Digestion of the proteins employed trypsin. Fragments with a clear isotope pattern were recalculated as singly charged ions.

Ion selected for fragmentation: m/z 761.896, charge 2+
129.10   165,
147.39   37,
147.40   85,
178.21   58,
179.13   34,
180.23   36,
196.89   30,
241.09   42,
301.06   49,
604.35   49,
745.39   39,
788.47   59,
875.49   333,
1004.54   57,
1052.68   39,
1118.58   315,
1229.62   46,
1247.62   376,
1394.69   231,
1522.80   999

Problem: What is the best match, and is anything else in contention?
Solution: KFENESALATLGSR
P(correct): 0.99

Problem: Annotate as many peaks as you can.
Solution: 788.47 = y8+ | 875.49 = y9+ | 1004.54 = y10+ | 1118.58 = y11+ | 1229.62 = y12-H2O+ | 1247.62 = y12+ | 1394.69 = y13+